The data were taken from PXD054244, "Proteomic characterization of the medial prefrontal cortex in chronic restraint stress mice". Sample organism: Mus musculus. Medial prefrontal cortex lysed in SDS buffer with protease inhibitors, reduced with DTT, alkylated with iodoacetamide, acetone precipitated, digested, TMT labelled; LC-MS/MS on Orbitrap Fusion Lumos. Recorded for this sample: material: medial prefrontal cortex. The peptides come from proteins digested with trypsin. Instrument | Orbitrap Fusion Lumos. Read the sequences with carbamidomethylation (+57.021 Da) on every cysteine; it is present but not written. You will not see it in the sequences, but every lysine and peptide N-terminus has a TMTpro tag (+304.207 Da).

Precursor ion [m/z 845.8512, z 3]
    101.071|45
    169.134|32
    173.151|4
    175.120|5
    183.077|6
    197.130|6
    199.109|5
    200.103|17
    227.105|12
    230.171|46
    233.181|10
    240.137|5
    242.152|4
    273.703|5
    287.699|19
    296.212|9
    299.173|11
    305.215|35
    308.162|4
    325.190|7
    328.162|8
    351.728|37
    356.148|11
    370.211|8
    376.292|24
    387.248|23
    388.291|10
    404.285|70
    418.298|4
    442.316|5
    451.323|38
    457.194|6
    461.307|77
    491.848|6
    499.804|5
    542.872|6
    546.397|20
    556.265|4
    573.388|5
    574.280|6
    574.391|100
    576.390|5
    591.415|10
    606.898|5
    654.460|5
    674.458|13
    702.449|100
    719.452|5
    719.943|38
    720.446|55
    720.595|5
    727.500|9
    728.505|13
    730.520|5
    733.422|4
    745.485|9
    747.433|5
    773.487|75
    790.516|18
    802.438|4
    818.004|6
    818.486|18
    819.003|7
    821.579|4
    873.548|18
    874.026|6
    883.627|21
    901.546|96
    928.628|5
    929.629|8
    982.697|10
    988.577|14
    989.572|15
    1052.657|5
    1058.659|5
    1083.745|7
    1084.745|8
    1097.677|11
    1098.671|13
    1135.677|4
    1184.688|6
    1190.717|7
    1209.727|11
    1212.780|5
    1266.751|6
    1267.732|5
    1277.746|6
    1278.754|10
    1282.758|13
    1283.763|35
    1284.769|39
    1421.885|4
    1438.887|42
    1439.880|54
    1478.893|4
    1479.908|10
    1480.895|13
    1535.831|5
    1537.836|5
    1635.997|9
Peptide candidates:
  VGLQAQPVPEETVKK [0.99]
Modified residues: only the fixed ones | Theoretical neutral mass: 2534.5254 Da | Mass error: +2.5 ppm | Intensity explained: 66% | Bond coverage: 12 of 14 | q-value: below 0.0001 | Species: Mus musculus | Precursor neutral mass: 2534.532 Da | Residues the ladder does not order: P7-V8, P9-E10
Annotation:
imm. Q: 101.071
internal-PV-CO: 169.134
internal-PV: 197.130
internal-PE-CO: 199.109
internal-QA: 200.103
internal-PE: 227.105
internal-LQ: 242.152
internal-GLQ: 299.173
cleaved tag: 305.215
internal-QPV: 325.190
internal-QAQ: 328.162
internal-PEE: 356.148
internal-GLQA: 370.211
a1+: 376.292
b1+: 404.285
y2++: 442.316
y1+: 451.323
internal-PEET: 457.194
b2+: 461.307
y3++: 491.848
a3+: 546.397
internal-PEETV: 556.265
b3+: 574.391
y5++: 606.898
a4+: 674.458
b4+: 702.449
y7++: 719.943
y7++ 13C: 720.446
b5+: 773.487
y9++: 818.004
a6+: 873.548
y2+: 883.627
b6+: 901.546
y3+: 982.697
y4+: 1083.745
y4+ 13C: 1084.745
b8+: 1097.677
b8+ 13C: 1098.671
y5+: 1212.780
y7+: 1438.887
y7+ 13C: 1439.880
b12-H2O+: 1535.831